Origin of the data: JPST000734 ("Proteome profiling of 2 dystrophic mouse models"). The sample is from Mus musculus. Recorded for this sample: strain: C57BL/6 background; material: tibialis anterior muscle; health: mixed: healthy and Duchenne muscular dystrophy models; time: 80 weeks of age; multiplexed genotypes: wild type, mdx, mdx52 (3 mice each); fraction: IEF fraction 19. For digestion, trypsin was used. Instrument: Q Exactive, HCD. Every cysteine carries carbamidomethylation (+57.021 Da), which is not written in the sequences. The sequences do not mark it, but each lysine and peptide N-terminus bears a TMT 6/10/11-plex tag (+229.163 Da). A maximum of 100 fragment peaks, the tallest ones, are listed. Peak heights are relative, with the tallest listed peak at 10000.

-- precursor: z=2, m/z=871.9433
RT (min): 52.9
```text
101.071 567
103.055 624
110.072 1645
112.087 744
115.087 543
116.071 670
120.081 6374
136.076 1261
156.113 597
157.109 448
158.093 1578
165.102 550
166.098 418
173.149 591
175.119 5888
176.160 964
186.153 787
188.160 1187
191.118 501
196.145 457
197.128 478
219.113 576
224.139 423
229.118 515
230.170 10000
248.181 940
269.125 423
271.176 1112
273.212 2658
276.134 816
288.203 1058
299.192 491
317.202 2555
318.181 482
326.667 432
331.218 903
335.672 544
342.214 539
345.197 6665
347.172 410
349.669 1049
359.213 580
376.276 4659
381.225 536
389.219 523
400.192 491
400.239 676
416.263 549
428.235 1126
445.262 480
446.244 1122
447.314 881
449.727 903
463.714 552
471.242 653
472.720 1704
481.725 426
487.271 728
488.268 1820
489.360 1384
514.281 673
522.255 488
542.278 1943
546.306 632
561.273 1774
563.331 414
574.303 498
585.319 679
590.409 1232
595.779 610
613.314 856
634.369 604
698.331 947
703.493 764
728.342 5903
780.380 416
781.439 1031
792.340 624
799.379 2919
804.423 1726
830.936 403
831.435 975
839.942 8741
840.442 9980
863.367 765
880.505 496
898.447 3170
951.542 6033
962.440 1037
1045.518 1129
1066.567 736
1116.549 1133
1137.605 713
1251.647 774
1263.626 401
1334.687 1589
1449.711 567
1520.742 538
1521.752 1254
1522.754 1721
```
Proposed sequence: DM[+15.9949]NADAVFAFQLR
P(correct): 99%
Formula: C74[13C]4H120N19[15N]O23S
Monoisotopic mass: 1741.8660 Da
Error: +3.4 ppm
Observed mass: 1741.872 Da
Residues whose order the peaks leave open: none
Labelled peaks:
- 230.170: cleaved tag
- 840.442: parent-CH4SO++ 13C
- 839.942: parent-CH4SO++
- 345.197: b1
- 120.081: immonium F
- 951.542: y8
- 728.342: b5-CH4SO
- 175.119: y1
- 898.447: b7-CH4SO
- 799.379: b6-CH4SO
- 317.202: a1
- 542.278: b3-CH4SO
- 1334.687: y12-CH4SO
- 158.093: y1-NH3
- 1116.549: b9-CH4SO
- 1045.518: b8-CH4SO
- 428.235: b2-CH4SO
- 271.176: y2-NH3
- 288.203: y2
- 962.440: b7
- 781.439: y6
- 613.314: b4-CH4SO
- 1251.647: y11
- 112.087: immonium R-NH3
- 1066.567: y9
- 1137.605: y10
- 546.306: y4-NH3
- 792.340: b5
- 634.369: y5
- 101.071: immonium Q
- 416.263: y3
- 389.219: internal-FQL
- 880.505: y7
- 318.181: internal-AVF
- 157.109: y1-H2O
- 563.331: y4
- 347.172: internal-AFQ
- 1263.626: b10-CH4SO
Likely interfering peptide: TDDHYTVETDSFSSVLTIK, charge 3, m/z 872.79; its peaks: y1 376.276, b2 446.244, y2 489.360, b3 561.273, y3 590.409, b4 698.331, y4 703.493